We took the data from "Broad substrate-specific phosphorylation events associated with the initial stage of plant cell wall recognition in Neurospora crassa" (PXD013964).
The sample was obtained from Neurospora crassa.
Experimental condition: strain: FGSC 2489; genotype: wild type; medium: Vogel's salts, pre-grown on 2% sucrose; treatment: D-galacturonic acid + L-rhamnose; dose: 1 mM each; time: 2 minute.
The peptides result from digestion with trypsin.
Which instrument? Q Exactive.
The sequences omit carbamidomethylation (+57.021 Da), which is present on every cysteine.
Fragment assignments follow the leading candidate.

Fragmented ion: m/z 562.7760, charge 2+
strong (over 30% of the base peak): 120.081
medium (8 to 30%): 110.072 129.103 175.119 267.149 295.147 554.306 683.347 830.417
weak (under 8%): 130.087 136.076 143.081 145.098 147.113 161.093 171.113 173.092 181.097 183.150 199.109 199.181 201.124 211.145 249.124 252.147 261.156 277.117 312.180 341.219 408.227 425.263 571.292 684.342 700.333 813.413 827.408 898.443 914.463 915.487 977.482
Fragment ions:
175.119: y1 +R
312.180: y2 +H
425.263: y3 +I
554.306: y4 +E
683.347: y5 +E
830.417: y6 +F
977.482: y7 +F
295.147: b2 +FF
267.149: a2
249.124: FE-CO internal
277.117: FE internal
110.072: H immonium
120.081: F immonium
Best match: FFFEEIHR
Estimated confidence: 90%
Modifications: none
Elemental formula: C55H73N13O13
Mass error: -6.8 ppm
Intensity explained: 66%
Backbone bonds with an ion: 7 of 7
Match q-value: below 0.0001
Taxon: Neurospora crassa
Residues whose order the peaks leave open: none